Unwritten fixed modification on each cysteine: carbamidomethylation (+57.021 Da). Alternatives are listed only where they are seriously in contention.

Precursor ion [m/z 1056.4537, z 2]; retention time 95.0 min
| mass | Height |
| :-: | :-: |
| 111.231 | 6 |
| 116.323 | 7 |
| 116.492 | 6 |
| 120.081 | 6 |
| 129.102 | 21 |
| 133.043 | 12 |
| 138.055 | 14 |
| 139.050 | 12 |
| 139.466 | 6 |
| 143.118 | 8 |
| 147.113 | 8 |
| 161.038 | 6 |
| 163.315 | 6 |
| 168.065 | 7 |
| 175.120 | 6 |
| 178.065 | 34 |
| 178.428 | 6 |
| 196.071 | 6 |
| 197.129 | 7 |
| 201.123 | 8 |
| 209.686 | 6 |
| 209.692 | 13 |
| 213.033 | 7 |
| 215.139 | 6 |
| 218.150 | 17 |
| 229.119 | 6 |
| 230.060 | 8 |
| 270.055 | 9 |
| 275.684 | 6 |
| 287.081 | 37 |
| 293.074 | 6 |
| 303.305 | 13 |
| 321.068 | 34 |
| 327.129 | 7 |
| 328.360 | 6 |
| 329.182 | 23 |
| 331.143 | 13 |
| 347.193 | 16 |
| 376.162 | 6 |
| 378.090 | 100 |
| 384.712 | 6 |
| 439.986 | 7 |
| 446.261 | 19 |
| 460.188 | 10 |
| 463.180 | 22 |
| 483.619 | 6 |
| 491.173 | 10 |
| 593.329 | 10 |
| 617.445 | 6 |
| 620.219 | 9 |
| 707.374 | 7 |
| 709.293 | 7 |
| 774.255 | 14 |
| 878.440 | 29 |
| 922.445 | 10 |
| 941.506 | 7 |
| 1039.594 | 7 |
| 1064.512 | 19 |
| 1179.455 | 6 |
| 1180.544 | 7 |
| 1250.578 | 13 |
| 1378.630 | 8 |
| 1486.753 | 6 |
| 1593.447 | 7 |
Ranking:
#1 CCGLENGAADWGNNFVEAK (confidence 99%)
Elemental formula: C88H130N26O31S2; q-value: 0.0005; Residues the ladder does not order: G7-A8, A9-D10, G12-N13
Annotation:
  120.081 imm. F
  129.102 y(1)-H2O
  133.043 a(1)
  147.113 y(1)
  201.123 y(2)-NH3
  218.150 y(2)
  229.119 int(VE)
  293.074 a(2)
  321.068 b(2)
  329.182 y(3)-H2O
  331.143 int(CGL)
  347.193 y(3)
  376.162 int(NNF)
  378.090 b(3)
  446.261 y(4)
  460.188 int(CGLE)
  463.180 a(4)
  491.173 b(4)
  593.329 y(5)
  620.219 b(5)
  707.374 y(6)
  774.255 b(7)-NH3
  878.440 y(8)
  1064.512 y(9)
  1250.578 y(11)
  1378.630 y(13)

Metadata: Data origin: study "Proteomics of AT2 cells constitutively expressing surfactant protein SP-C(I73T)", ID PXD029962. In terms of species, the sample is from Mus musculus. The sample: strain: C57BL/6J; material: isolated lung alveolar type 2 cells; genotype: Sftpc I73T knock-in with Emc3 deletion in AT2 cells (I73T/CreERT;Emc3 flox/flox). Cleavage enzyme: trypsin. Peptides were fragmented with HCD and the spectra were recorded on Q Exactive HF.